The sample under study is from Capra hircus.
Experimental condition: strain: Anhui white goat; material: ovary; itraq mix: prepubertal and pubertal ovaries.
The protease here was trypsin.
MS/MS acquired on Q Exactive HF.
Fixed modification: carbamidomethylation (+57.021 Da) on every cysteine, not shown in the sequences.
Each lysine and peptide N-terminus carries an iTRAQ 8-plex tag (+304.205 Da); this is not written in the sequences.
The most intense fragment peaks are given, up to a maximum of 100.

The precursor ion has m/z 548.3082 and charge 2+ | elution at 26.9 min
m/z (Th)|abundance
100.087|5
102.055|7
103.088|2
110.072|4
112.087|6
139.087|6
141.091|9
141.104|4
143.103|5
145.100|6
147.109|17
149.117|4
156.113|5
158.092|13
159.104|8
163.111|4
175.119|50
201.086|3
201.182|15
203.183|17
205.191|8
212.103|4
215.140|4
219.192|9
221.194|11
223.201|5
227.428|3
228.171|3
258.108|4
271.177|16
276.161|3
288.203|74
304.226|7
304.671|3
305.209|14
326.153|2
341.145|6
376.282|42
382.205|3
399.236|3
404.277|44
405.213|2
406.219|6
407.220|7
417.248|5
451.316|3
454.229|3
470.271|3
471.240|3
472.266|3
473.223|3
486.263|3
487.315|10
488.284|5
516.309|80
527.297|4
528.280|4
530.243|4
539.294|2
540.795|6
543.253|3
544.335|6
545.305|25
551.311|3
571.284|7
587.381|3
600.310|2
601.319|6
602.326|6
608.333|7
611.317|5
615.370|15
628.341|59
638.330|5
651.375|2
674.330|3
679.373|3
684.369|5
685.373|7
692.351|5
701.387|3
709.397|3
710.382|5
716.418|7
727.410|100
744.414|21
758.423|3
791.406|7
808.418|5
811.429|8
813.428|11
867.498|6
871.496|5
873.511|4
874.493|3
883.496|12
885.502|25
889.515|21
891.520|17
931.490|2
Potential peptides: {"VM[+15.9949]GAELR": 0.50, "VM[+15.9949]GAEIR": 0.50}
These differ only by I and L, which have the same mass.
Observed mass: 1094.602 Da
Peak labels for the first candidate: 175.119 (y1+ +R); 288.203 (y2+ +L); 417.248 (y3+ +E); 488.284 (y4+ +A); 545.305 (y5+ +G); 692.351 (y6+ +M[+15.9949]); 404.277 (b1+ +V); 551.311 (b2+ +M[+15.9949]); 608.333 (b3+ +G); 679.373 (b4+ +A); 808.418 (b5+ +E); 158.092 (y1-NH3+); 271.177 (y2-NH3+); 399.236 (y3-H2O+); 470.271 (y4-H2O+); 527.297 (y5-H2O+); 528.280 (y5-NH3+); 628.341 (y6-CH4SO+); 674.330 (y6-H2O+); 487.315 (b2-CH4SO+); 744.414 (b5-CH4SO+); 376.282 (a1+); 516.309 (p-CH4SO++); 258.108 (internal-GAE); 102.055 (Imm-E); 112.087 (Imm-R-NH3)